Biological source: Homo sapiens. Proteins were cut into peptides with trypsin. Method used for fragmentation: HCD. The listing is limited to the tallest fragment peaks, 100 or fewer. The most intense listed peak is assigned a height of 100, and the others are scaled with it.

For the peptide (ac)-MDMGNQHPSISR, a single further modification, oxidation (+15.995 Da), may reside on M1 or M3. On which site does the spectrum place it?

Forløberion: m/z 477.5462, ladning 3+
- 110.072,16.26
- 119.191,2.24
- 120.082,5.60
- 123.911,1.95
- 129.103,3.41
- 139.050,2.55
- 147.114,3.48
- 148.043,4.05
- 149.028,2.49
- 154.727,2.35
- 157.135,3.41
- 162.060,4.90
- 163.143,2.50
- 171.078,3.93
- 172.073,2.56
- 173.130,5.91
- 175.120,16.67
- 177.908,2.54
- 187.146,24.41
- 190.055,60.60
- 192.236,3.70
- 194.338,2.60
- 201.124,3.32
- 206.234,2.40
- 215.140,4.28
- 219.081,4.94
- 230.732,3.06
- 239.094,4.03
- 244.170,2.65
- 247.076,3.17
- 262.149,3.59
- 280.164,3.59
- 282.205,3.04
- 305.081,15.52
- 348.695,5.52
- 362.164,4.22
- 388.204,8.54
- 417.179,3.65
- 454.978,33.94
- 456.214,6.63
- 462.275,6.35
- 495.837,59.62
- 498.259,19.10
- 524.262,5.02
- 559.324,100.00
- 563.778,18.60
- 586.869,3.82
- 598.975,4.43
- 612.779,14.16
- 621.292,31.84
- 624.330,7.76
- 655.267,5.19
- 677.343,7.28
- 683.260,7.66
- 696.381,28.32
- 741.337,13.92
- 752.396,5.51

ion(s): b1 at 190.055, y10^2 at 563.778 and y11^2 at 621.292 | fits: M1 | does not fit: M3. It sits on M1: (ac)-M(ox)DMGNQHPSISR.

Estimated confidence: firm, 99%
Marked peaks:
y1 175.120
y2 262.149
y4 462.275
y5 559.324
y5^2 280.164
y6 696.381
y6^2 348.695
y9^2 498.259
y10^2 563.778
y11^2 621.292
b1 190.055
b2 305.081
y11-NH3^2 612.779
a1 162.060
precursor-CH4SO^3 456.214
internal GN 172.073
internal SI-CO 173.130
internal SI 201.124
internal DM-CO 219.081
internal DM 247.076
Imm-H 110.072